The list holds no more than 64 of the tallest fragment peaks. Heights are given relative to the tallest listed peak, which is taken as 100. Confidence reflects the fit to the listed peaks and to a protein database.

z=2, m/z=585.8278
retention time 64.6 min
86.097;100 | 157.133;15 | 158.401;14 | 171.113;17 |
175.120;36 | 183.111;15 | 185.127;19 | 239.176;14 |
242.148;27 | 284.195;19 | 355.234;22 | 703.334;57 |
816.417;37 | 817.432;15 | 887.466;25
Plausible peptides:
1) IGIALGLENDR | very strong
Modified residues: none
Chemical formula: C50H87N15O17
Theoretical neutral mass: 1169.6404 Da
Error: +0.5 ppm
Intensity explained: 87%
Bond coverage: 5 of 10
Order not fixed by the main ion series: I1-G2, G6-D10
Peak identities: 86.097 is imm. L/I, 157.133 is int(IA-CO), 171.113 is b2, 175.120 is y1, 185.127 is int(IA), 242.148 is int(GIA), 284.195 is b3, 355.234 is b4, 703.334 is y6, 816.417 is y7, 887.466 is y8

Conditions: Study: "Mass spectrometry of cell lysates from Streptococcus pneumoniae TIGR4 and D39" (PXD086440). Species in the dataset: Streptococcus pneumoniae TIGR4 and Streptococcus pneumoniae D39. Experimental condition: strain: D39; genotype: wild type; material: cell lysate; extract: size-exclusion fractions 4-5, >10 kDa, SDS-PAGE band. Proteolysis: trypsin. The instrument was Q Exactive HF.